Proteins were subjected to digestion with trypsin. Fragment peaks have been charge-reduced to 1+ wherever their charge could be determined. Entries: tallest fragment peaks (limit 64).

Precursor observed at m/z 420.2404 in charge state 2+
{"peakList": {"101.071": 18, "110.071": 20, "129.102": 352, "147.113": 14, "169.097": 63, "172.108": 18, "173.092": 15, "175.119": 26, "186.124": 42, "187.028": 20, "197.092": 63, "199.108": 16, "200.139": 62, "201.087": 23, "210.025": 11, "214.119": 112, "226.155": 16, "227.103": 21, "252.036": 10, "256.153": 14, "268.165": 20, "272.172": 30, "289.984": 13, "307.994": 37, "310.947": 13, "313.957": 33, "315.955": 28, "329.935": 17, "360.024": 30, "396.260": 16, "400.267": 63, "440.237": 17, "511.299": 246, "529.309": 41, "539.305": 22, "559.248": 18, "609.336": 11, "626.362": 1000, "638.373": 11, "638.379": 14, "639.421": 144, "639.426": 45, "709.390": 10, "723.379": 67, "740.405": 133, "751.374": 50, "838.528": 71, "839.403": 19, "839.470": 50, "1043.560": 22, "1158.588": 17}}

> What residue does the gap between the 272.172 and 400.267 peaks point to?
The distance between the peaks is 128.095, which fits the residue mass of lysine (K), 128.095.

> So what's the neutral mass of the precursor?
838.466 Da, i.e. (m/z − 1.00728) × 2.

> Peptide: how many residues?
The peptide is 7 residues long.

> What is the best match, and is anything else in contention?
#1 VNPEKPR | 99%

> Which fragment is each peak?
{"y1": 175.119, "a2": 186.124, "b2-NH3": 197.092, "PE-CO internal": 199.108, "b2": 214.119, "KP internal": 226.155, "PE internal": 227.103, "y4-H2O²⁺": 256.153, "y2": 272.172, "y3": 400.267, "y4-H2O": 511.299, "y4": 529.309, "y5-NH3": 609.336, "y5": 626.362, "y6-NH3": 723.379, "y6": 740.405, "prec": 839.470}